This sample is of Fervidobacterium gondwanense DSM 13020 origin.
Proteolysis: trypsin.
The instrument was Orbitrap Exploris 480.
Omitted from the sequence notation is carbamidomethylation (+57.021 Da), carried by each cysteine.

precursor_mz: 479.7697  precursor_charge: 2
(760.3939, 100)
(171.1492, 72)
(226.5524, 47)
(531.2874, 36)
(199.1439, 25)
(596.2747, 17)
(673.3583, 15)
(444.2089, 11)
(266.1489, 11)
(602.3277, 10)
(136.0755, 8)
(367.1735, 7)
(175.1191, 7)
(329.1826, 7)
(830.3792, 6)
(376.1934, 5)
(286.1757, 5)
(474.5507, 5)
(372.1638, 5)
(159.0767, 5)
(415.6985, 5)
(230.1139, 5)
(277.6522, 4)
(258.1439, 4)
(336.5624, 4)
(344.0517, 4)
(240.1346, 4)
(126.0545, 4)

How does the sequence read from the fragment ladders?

The precursor at m/z 479.7697, charge 2+, has a neutral mass of 957.525 Da.

y series, C-terminal residue first, counted from water plus a proton (19.018):
y1 175.1191: +156.1013 = R
y ion 531.2874: +356.1683 = an unassigned stretch
y ion 602.3277: +71.0403 = A
y ion 673.3583: +71.0306 = A
y ion 760.3939: +87.0356 = S
Last y -> MH+ (whole peptide): 198.14 = tentatively V + V

Take a proton (1.007) as the start and read the b series from the N-terminus:
b2 199.1439: +198.1366 = tentatively V + V
b3 286.1757: +87.0318 = S

Together the steps give <198.1366>SAA<356.1683>R, with each open stretch written as its mass.

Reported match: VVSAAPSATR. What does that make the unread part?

Gap 198.1366 -> VV (198.137)
Gap 356.1683 -> PSAT (356.170)
The whole peptide comes to 957.524 Da, against 957.525 measured.

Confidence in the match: 99%
Annotation:
ion	m/z
y(1)	175.1191
y(5)	531.2874
y(5)(2+)	266.1489
y(6)	602.3277
y(7)	673.3583
y(8)	760.3939
b(2)	199.1439
b(3)	286.1757
a(2)	171.1492
int(SA)	159.0767
int(SAA)	230.1139
int(AAP)	240.1346
int(VSA)	258.1439
int(VSAA)	329.1826